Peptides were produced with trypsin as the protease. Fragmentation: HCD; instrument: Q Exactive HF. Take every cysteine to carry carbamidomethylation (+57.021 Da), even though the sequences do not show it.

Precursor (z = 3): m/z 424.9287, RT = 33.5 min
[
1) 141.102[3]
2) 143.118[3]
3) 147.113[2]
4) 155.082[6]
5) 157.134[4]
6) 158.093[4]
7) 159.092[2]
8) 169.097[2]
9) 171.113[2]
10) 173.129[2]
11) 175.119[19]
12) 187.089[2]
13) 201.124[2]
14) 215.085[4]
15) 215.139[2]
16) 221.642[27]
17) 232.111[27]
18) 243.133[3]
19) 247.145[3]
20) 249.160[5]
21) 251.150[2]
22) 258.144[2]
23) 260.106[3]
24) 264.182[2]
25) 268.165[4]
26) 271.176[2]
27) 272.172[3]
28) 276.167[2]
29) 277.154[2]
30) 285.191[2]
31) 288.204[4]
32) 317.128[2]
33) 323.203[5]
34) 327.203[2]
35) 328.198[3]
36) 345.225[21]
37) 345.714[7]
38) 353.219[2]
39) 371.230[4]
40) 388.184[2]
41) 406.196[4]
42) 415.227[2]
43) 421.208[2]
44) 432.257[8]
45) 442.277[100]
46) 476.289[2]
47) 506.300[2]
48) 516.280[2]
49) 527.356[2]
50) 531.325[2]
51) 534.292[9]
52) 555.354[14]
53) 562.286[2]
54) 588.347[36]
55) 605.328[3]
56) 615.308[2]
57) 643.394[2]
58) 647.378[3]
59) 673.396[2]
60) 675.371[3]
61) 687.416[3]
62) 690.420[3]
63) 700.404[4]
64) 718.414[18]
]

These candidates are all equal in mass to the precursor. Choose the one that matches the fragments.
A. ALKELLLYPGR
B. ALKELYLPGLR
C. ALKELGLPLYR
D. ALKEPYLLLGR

Best fit: B

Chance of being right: 99%
Identified fragments: int GL-CO (143.12) | int PG (155.08) | a2 (157.13) | y1-NH3 (158.09) | int GL (171.11) | y1 (175.12) | int EL-CO (215.14) | y4++ (221.64) | int EL (243.13) | int LY-CO (249.16) | int KE (258.14) | int LPG (268.17) | y2-NH3 (271.18) | int LY (277.15) | y2 (288.20) | y3-NH3 (328.20) | y3 (345.23) | int LKE-H2O (353.22) | int LKE (371.23) | int ELY-H2O (388.18) | int ELY (406.20) | y4 (442.28) | a5 (527.36) | int KELY (534.29) | b5 (555.35) | a6 (690.42) | b6-H2O (700.40) | b6 (718.41)